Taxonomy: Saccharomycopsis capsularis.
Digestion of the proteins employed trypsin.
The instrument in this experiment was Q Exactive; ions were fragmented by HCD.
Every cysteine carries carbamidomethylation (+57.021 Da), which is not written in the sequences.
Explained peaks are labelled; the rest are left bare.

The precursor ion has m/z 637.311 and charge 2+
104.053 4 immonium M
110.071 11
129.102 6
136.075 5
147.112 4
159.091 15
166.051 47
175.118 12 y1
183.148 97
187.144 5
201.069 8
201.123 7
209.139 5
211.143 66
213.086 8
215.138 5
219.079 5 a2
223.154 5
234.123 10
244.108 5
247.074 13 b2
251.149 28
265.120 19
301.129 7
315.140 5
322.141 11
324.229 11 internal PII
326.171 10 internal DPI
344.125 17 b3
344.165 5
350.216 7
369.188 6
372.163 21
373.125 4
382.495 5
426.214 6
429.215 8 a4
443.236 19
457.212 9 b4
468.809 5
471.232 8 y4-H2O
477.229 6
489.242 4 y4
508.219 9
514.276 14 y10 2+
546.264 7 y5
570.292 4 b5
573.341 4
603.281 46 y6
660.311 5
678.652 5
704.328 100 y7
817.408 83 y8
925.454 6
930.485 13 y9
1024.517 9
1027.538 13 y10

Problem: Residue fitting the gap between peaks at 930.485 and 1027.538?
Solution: A residue mass of 97.053, that of proline (P), matches the observed gap of 97.053.

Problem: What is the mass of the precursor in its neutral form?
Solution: The neutral mass is 1272.607 Da, from (m/z − 1.00728) × 2.

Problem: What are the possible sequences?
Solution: MDPIITGGGQER
Est. probability: 99%

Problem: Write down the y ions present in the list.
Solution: y1, y4, y5, y6, y7, y8, y9 and y10.